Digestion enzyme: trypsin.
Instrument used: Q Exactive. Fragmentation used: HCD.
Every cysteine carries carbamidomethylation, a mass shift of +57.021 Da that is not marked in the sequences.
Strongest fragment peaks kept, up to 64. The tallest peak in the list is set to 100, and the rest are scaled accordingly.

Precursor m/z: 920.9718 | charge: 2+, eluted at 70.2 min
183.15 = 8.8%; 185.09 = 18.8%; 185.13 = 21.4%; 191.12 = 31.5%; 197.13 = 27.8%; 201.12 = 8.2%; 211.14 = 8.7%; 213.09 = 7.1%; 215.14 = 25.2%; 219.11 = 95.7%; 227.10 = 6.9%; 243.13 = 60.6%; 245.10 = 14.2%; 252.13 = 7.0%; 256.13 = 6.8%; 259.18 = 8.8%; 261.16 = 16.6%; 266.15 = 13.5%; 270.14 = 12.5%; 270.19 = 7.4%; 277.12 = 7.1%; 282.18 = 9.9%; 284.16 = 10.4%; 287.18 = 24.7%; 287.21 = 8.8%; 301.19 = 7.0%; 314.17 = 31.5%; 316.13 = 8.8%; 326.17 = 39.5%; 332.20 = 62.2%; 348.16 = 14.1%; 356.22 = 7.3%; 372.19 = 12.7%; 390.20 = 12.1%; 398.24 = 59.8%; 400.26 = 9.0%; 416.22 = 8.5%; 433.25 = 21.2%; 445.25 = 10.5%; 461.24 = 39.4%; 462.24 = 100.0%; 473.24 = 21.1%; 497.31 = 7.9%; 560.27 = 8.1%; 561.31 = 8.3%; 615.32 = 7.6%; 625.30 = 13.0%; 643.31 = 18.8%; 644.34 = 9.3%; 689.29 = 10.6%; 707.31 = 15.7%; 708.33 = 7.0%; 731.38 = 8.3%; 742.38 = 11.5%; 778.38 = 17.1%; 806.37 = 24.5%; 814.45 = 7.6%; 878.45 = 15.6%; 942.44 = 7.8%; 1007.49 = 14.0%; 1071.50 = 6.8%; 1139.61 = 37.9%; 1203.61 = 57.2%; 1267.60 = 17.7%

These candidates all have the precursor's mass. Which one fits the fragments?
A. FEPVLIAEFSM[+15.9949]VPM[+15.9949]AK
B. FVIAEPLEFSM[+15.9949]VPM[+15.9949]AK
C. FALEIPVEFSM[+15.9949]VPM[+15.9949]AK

Select C (FALEIPVEFSM[+15.9949]VPM[+15.9949]AK). The b and y ions that match come to 6 for A, 4 for B and 8 for C.

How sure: very strong, 99%
Peak identities: y4 at 462.24, b2 at 219.11, b3 at 332.20, y4-CH4SO at 398.24, y11-CH4SO at 1203.61, int. PVE at 326.17, b4 at 461.24, a2 at 191.12, int. ALE at 314.17, a4 at 433.25, int. PVEF at 473.24, y11 at 1267.60, int. PVEFSM[+15.9949] at 707.31, y8-CH4SO at 878.45, y3-NH3 at 348.16, y9-CH4SO at 1007.49, y11-H2O^2 at 625.30, int. PM[+15.9949]A at 316.13, y5 at 561.31, y7-CH4SO at 731.38, y2-NH3 at 201.12, int. PVEFS at 560.27, y5-CH4SO at 497.31, y8 at 942.44, int. LEI at 356.22, y3-CH4SO at 301.19, y9 at 1071.50